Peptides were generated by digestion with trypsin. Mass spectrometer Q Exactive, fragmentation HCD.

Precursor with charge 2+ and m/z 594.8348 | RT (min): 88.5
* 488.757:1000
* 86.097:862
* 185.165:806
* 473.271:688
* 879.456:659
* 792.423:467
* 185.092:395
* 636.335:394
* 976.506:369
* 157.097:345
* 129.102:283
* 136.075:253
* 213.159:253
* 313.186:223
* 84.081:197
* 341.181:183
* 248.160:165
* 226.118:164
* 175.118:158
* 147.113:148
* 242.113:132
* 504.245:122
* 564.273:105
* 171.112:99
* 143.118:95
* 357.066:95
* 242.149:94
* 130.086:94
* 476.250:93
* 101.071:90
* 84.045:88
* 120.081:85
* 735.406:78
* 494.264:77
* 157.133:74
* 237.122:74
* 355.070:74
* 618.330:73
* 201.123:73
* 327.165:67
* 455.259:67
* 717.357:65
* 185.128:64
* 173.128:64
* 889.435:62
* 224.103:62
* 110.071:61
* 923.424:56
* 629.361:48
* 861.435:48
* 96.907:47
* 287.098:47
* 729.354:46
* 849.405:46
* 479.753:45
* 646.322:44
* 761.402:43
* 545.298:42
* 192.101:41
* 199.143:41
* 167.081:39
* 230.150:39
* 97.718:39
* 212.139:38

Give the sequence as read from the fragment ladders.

Precursor m/z 594.8348 at 2+ works out to 1187.655 Da neutral mass.

Here is the y series, read from the C-terminus and starting from water plus a proton (19.018):
y1 147.113: +128.095 = K
y2 248.160: +101.047 = T
y4 473.271: +225.111 = a gap that may be P + Q (this step gives no order)
y5 636.335: +163.064 = Y
y6 735.406: +99.071 = V
y7 792.423: +57.017 = G
y8 879.456: +87.033 = S
y9 976.506: +97.050 = P
Last y ion to MH+: 212.16 = a gap that may be L/I + V (this step gives no order)

The steps fix [gap 212.16]PSGVY[gap 225.111]TK, where a mass stands for residues that they leave open.

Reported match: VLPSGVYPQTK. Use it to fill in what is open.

Gap 212.16 -> VL (212.152)
Gap 225.111 -> PQ (225.111)
The peptide's calculated mass is 1187.655 Da.

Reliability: 0.99
Fragment matches:
| m/z | ion |
|---|---|
| 84.045 | immonium Q-NH3 |
| 84.081 | immonium K-NH3 |
| 86.097 | immonium L/I |
| 101.071 | immonium Q |
| 129.102 | y1-H2O |
| 130.086 | y1-NH3 |
| 136.075 | immonium Y |
| 147.113 | y1 |
| 157.097 | internal GV |
| 167.081 | internal PS-H2O |
| 185.092 | internal PS |
| 185.165 | a2 |
| 213.159 | b2 |
| 224.103 | internal PSG-H2O |
| 226.118 | internal PQ |
| 230.150 | y2-H2O |
| 242.113 | internal PSG |
| 248.160 | y2 |
| 327.165 | internal PQT |
| 341.181 | internal PSGV |
| 455.259 | y4-H2O |
| 473.271 | y4 |
| 479.753 | y9-H2O 2+ |
| 488.757 | y9 2+ |
| 504.245 | internal PSGVY |
| 545.298 | y10 2+ |
| 618.330 | y5-H2O |
| 636.335 | y5 |
| 735.406 | y6 |
| 792.423 | y7 |
| 879.456 | y8 |
| 976.506 | y9 |